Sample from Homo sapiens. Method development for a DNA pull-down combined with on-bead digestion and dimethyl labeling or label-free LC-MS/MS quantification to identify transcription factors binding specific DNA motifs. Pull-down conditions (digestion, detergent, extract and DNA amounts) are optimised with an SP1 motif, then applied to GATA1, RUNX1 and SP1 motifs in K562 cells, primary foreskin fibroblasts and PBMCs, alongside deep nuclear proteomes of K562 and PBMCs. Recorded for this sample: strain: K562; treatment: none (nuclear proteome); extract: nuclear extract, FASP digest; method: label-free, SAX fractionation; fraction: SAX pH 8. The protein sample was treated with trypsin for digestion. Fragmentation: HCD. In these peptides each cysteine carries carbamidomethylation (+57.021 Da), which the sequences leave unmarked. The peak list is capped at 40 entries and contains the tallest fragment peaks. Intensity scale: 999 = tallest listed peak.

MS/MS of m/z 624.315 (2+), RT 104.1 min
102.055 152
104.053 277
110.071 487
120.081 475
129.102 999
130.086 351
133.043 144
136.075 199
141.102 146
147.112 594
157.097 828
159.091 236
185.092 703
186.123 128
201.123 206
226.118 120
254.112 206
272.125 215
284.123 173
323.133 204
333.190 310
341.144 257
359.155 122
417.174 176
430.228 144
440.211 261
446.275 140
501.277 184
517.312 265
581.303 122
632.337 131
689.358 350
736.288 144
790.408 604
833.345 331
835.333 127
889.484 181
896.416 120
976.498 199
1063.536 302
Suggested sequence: SPSSVTGN[Deamidated]ALWK (0.99)
Modified residues: deamidation on N8
Formula: C55H86N14O19
Monoisotopic mass: 1246.6194 Da
Bonds covered: 10 of 11
Source protein: Telomeric repeat-binding factor 2-interacting protein 1 (TERF2IP, Q9NYB0)
Location: 154-165
Protein's organism: Homo sapiens
Observed mass: 1246.615 Da
Residues whose order the peaks leave open: S1-P2
Assignments: 129.102 -> y1-H2O, 157.097 -> a2, 185.092 -> b2, 790.408 -> y7, 147.112 -> y1, 130.086 -> y1-NH3, 689.358 -> y6, 333.190 -> y2, 1063.536 -> y10, 517.312 -> y4, 440.211 -> b5-H2O, 341.144 -> b4-H2O, 159.091 -> immonium W, 272.125 -> b3, 201.123 -> internal VT, 254.112 -> b3-H2O, 976.498 -> y9, 889.484 -> y8, 446.275 -> y3, 632.337 -> y5, 359.155 -> b4